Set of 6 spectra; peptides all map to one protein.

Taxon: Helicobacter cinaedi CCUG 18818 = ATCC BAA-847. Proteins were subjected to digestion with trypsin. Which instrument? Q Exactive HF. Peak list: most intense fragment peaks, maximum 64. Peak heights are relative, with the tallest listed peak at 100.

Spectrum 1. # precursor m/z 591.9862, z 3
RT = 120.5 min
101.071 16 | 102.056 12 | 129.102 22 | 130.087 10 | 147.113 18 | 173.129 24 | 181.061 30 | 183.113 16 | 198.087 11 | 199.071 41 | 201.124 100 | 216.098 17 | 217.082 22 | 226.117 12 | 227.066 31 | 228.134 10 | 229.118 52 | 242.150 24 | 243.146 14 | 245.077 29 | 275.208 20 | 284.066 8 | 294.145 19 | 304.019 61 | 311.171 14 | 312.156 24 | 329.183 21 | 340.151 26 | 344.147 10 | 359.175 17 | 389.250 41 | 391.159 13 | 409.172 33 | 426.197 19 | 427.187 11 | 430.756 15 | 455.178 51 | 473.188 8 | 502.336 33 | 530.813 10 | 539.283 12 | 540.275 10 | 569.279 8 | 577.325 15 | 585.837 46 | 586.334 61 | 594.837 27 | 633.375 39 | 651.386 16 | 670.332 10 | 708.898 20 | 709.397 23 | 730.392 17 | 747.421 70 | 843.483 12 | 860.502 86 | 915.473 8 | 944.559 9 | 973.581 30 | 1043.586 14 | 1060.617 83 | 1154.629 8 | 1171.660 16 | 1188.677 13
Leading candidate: EDLDIQSILNMLNKK
Certainty: almost certain, 99%
Matched peaks: y1 at 147.113, y2 at 275.208, y3 at 389.250, y4 at 502.336, y5 at 633.375, y6 at 747.421, y7 at 860.502, y7++ at 430.756, y8 at 973.581, y9 at 1060.617, y9++ at 530.813, y10 at 1188.677, y10++ at 594.837, y11++ at 651.386, y12++ at 708.898, b2 at 245.077, b4 at 473.188, y1-H2O at 129.102, y1-NH3 at 130.087, y6-NH3 at 730.392, y7-NH3 at 843.483, y9-NH3 at 1043.586, y10-NH3 at 1171.660, y10-H2O++ at 585.837, y10-NH3++ at 586.334, b2-H2O at 227.066, b3-H2O at 340.151, b4-H2O at 455.178, a1 at 102.056, a2 at 217.082, int. SI-CO at 173.129, int. SI-H2O at 183.113, int. QS-H2O at 198.087, int. SI at 201.124, int. QS at 216.098, int. LN at 228.134, int. DL at 229.118, int. IQ at 242.150, int. NK at 243.146, int. IQS-H2O at 311.171, int. IQS at 329.183, int. DLD at 344.147, int. LNM at 359.175, imm Q at 101.071, y12++ iso1 at 709.397

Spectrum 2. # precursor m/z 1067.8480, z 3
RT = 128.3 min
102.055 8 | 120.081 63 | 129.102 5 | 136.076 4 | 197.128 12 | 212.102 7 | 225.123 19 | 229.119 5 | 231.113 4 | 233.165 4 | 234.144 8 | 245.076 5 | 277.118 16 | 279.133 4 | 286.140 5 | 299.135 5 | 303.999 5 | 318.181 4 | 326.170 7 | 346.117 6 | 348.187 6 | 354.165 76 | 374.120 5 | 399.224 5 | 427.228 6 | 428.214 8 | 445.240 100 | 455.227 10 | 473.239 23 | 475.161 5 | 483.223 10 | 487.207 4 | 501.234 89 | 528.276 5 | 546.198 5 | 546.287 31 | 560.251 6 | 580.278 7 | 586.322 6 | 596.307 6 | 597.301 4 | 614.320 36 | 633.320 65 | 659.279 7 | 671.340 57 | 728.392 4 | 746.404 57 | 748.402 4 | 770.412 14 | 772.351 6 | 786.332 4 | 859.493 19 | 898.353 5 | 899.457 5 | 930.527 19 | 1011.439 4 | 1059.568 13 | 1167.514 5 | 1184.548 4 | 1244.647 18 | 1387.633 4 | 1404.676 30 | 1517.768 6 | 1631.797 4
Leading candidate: (pyro)-QLEFLGVELDEEANNIC(cam)GQEAIISTPNSK
Certainty: almost certain, 99%
Matched peaks: y2 at 234.144, y3 at 348.187, y4 at 445.240, y5 at 546.287, y6 at 633.320, y7 at 746.404, y8 at 859.493, y9 at 930.527, y10 at 1059.568, y12 at 1244.647, y13 at 1404.676, y14 at 1517.768, y15 at 1631.797, b2 at 225.123, b3 at 354.165, b4 at 501.234, b5 at 614.320, b6 at 671.340, b7 at 770.412, b8 at 899.457, y1-H2O at 129.102, y4-H2O at 427.228, y4-NH3 at 428.214, y5-H2O at 528.276, y7-H2O at 728.392, b4-H2O at 483.223, b5-H2O at 596.307, a2 at 197.128, a3 at 326.170, a4 at 473.239, a5 at 586.322, int. PN at 212.102, int. VE at 229.119, int. DE at 245.076, int. EF at 277.118, int. GVE at 286.140, int. PNS at 299.135, int. FLG at 318.181, int. C(cam)GQ at 346.117, int. DEE at 374.120, int. LGVE at 399.224, int. C(cam)GQE at 475.161, int. ELDE at 487.207, imm E at 102.055, imm F at 120.081

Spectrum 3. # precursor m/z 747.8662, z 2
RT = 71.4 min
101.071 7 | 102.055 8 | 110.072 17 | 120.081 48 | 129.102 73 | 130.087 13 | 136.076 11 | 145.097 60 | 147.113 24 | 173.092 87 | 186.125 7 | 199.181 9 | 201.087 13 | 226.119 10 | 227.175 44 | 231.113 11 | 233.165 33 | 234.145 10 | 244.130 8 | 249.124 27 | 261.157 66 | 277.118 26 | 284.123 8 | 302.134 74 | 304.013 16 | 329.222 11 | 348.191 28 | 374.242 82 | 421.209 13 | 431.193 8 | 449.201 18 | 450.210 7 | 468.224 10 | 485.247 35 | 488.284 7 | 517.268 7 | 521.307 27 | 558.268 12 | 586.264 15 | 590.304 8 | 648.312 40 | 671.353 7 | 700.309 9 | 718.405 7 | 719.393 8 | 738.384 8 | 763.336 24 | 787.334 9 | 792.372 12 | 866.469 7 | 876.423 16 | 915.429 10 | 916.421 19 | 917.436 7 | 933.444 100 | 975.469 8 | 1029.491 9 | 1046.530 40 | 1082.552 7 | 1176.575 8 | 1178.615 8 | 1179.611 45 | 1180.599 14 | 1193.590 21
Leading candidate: TAEFLGLDYHNSK
Certainty: almost certain, 99%
Matched peaks: y1 at 147.113, y2 at 234.145, y3 at 348.191, y4 at 485.247, y5 at 648.312, y6 at 763.336, y7 at 876.423, y8 at 933.444, y9 at 1046.530, y10 at 1193.590, b2 at 173.092, b3 at 302.134, b4 at 449.201, y1-H2O at 129.102, y1-NH3 at 130.087, y4-NH3 at 468.224, y8-H2O at 915.429, y8-NH3 at 916.421, y9-NH3 at 1029.491, y10-NH3 at 1176.575, b3-H2O at 284.123, b4-H2O at 431.193, a2 at 145.097, a4 at 421.209, int. AE at 201.087, int. EF-CO at 249.124, int. EF at 277.118, imm E at 102.055, imm H at 110.072, imm F at 120.081, imm Y at 136.076

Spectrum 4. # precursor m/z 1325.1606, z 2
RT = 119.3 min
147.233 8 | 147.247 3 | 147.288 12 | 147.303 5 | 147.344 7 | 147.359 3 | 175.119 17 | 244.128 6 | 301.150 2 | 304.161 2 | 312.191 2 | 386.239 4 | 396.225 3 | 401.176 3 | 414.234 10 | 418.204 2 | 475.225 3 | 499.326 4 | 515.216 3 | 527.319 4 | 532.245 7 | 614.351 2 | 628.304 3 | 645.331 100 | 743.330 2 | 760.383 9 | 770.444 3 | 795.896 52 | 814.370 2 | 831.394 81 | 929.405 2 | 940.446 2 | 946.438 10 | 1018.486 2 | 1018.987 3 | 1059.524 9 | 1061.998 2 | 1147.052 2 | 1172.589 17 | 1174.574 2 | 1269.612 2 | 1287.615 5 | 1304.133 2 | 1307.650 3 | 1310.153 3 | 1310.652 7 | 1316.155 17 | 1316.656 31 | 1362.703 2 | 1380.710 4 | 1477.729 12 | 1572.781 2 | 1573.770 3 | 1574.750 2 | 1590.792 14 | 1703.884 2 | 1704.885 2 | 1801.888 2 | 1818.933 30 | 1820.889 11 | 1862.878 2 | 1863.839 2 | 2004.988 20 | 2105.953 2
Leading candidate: SGVLGISGVSSDFRDLLDADLGGNER
Certainty: almost certain, 99%
Matched peaks: y1 at 175.119, y2 at 304.161, y3 at 418.204, y4 at 475.225, y5 at 532.245, y6 at 645.331, y8 at 831.394, y11 at 1172.589, y12 at 1287.615, y17++ at 940.446, y19++ at 1018.486, y20++ at 1061.998, y22++ at 1147.052, b3 at 244.128, b5 at 414.234, b6 at 527.319, b7 at 614.351, b9 at 770.444, b12 at 1059.524, b14 at 1362.703, b15 at 1477.729, b16 at 1590.792, b17 at 1703.884, b18 at 1818.933, b20 at 2004.988, y3-NH3 at 401.176, y5-NH3 at 515.216, y6-NH3 at 628.304, y7-NH3 at 743.330, y8-NH3 at 814.370, y9-NH3 at 929.405, y12-H2O at 1269.612, y20-NH3 at 2105.953, b5-H2O at 396.225, b16-H2O at 1572.781, b16-NH3 at 1573.770, b18-NH3 at 1801.888, a5 at 386.239, a6 at 499.326, precursor-H2O++ at 1316.155, precursor-NH3++ at 1316.656, y19++ iso1 at 1018.987, b17 iso1 at 1704.885

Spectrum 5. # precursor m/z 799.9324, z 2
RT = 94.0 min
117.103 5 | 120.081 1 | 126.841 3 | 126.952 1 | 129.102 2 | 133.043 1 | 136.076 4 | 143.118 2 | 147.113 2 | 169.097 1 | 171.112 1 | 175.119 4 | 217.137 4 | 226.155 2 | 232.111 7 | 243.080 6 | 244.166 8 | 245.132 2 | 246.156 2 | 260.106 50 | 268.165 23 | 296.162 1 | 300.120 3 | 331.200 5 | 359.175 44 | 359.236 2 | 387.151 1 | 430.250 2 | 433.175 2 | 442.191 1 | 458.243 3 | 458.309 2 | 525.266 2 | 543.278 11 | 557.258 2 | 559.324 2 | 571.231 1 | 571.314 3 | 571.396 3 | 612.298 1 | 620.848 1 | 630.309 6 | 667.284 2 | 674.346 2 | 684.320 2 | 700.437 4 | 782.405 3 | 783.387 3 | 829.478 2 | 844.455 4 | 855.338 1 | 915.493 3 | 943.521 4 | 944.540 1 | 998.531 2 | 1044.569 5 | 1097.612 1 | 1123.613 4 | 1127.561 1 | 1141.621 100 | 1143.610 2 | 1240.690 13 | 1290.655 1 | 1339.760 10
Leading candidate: VC(cam)VVPTNEELVIAR
Certainty: almost certain, 99%
Matched peaks: y1 at 175.119, y2 at 246.156, y3 at 359.236, y4 at 458.309, y5 at 571.396, y6 at 700.437, y7 at 829.478, y8 at 943.521, y9 at 1044.569, y10 at 1141.621, y10++ at 571.314, y11 at 1240.690, y11++ at 620.848, y12 at 1339.760, b2 at 260.106, b3 at 359.175, b4 at 458.243, y10-H2O at 1123.613, a2 at 232.111, a4 at 430.250, int. PTNE at 442.191, int. PTNEEL at 684.320, imm C(cam) at 133.043

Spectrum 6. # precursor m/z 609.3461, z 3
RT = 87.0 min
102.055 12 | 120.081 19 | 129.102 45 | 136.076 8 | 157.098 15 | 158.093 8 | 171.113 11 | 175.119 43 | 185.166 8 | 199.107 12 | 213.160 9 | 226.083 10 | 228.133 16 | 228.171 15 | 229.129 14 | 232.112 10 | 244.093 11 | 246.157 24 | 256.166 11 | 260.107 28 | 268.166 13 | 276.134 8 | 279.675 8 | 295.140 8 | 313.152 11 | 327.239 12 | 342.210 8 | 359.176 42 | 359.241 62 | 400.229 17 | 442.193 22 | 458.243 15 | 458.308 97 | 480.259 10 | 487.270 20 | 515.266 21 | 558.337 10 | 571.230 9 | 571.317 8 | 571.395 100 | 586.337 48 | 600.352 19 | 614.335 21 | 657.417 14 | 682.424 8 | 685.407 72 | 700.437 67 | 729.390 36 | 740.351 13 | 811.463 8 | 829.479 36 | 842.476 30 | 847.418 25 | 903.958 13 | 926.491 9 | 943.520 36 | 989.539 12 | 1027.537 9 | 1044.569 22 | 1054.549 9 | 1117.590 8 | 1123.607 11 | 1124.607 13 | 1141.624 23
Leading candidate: VKVC(cam)VVPTNEELVIAR
Certainty: almost certain, 98%
Matched peaks: y1 at 175.119, y2 at 246.157, y3 at 359.241, y4 at 458.308, y5 at 571.395, y6 at 700.437, y7 at 829.479, y8 at 943.520, y9 at 1044.569, y10 at 1141.624, y10++ at 571.317, b2 at 228.171, b3 at 327.239, b4 at 487.270, b5 at 586.337, b6 at 685.407, y1-NH3 at 158.093, y2-NH3 at 229.129, y3-NH3 at 342.210, y6-H2O at 682.424, y7-H2O at 811.463, y8-NH3 at 926.491, y9-NH3 at 1027.537, y10-H2O at 1123.607, a6 at 657.417, int. PT-CO at 171.113, int. LV-CO at 185.166, int. PT at 199.107, int. LV at 213.160, int. NE-H2O at 226.083, int. VC(cam)-CO at 232.112, int. NE at 244.093, int. VC(cam) at 260.107, int. PTN-H2O at 295.140, int. PTN at 313.152, int. VC(cam)V at 359.176, int. PTNE at 442.193, int. VC(cam)VV at 458.243, imm E at 102.055, y10-H2O iso1 at 1124.607

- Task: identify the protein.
  Acetate kinase (ackA, A0AAI8MPH9).

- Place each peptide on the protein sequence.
  TAEFLGLDYHNSK (191-203), EDLDIQSILNMLNKK (257-271), SGVLGISGVSSDFRDLLDADLGGNER (272-297), QLEFLGVELDEEANNICGQEAIISTPNSK (346-374), VKVCVVPTNEELVIAR (375-390), VCVVPTNEELVIAR (377-390).

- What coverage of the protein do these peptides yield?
  Of the 401 residues in the protein, the peptides cover 99, or 25%.